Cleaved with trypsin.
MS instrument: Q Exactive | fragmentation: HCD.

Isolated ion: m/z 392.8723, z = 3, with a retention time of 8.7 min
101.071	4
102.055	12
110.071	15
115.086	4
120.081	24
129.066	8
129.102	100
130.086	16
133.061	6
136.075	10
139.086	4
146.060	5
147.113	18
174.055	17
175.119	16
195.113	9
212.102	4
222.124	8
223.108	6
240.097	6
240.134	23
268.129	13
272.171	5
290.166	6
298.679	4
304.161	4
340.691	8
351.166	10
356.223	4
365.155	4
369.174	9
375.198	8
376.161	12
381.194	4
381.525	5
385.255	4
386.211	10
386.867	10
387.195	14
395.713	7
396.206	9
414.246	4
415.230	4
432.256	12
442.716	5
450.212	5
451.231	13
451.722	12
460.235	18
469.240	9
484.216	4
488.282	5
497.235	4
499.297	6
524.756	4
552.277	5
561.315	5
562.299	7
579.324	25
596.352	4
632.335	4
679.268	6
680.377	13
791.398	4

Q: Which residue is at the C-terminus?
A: Residue: lysine (K).

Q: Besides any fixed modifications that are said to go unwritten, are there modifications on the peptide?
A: Yes. To be listed: cyclisation to pyroglutamate on the N-terminus.

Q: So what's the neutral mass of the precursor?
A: A neutral mass of 1175.595 Da follows from (m/z − 1.00728) × 3.

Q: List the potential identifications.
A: (pyro)-QKEQTFREK
Confidence in the match: 99%

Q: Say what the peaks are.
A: 129.102: y1-H2O | 579.324: y4 | 120.081: F immonium | 240.134: b2 | 460.235: y7-H2O²⁺ | 147.113: y1 | 130.086: y1-NH3 | 387.195: p-NH3³⁺ | 680.377: y5 | 451.231: b7²⁺ | 102.055: E immonium | 432.256: y3 | 386.867: p-H2O³⁺ | 351.166: b3-H2O | 469.240: y7²⁺ | 369.174: b3 | 396.206: y6-NH3²⁺ | 222.124: b2-H2O | 340.691: y5²⁺ | 395.713: y6-H2O²⁺ | 562.299: y4-NH3 | 290.166: y4²⁺ | 223.108: b2-NH3 | 561.315: y4-H2O | 442.716: b7-NH3²⁺ | 414.246: y3-H2O | 497.235: b4 | 101.071: Q immonium | 791.398: y6-NH3 | 415.230: y3-NH3

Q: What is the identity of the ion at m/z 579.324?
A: At m/z 579.324: y4, corresponding to the last 4 residues (FREK), charge 1+.

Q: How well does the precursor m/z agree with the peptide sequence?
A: +1.3 ppm, based on a calculated m/z of 392.8718.

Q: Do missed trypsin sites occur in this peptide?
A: 2 found, after K2 and R7.

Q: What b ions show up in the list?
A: b2, b3, b4 and b7.